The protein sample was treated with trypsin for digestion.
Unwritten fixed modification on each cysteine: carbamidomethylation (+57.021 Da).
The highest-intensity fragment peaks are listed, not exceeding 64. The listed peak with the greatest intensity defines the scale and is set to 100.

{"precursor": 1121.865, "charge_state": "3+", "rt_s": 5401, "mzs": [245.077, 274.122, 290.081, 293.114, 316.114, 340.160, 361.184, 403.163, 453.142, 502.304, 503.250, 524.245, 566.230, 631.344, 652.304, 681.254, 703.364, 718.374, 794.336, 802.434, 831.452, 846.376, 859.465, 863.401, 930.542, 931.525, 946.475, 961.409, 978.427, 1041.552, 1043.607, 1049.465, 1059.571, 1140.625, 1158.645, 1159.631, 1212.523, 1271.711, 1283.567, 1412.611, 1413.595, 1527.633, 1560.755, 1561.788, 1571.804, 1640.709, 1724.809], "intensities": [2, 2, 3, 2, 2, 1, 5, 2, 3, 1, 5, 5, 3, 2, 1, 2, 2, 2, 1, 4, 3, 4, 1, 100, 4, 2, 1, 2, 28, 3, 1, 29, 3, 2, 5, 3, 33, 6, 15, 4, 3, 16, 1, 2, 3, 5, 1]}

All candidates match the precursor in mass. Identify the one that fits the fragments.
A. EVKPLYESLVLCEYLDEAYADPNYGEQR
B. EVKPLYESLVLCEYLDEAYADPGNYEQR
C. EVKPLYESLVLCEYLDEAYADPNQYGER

C = EVKPLYESLVLCEYLDEAYADPNQYGER. Matching b and y ions: 14 for A, 13 for B and 16 for C.

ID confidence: 99%
Identified fragments: 361.184 y3 | 524.245 y4 | 652.304 y5 | 863.401 y7 | 978.427 y8 | 1049.465 y9 | 1212.523 y10 | 1283.567 y11 | 1412.611 y12 | 1527.633 y13 | 1640.709 y14 | 859.465 b7 | 946.475 b8 | 1059.571 b9 | 1158.645 b10 | 1271.711 b11 | 846.376 y7-NH3 | 961.409 y8-NH3 | 1041.552 b9-H2O | 1140.625 b10-H2O | 245.077 internal DE | 274.122 internal LC | 290.081 internal CE | 293.114 internal YE | 316.114 internal DEA | 340.160 internal PNQ | 403.163 internal LCE | 453.142 internal CEY | 502.304 internal KPLY | 503.250 internal PLYE | 566.230 internal LCEY | 703.364 internal PLYESL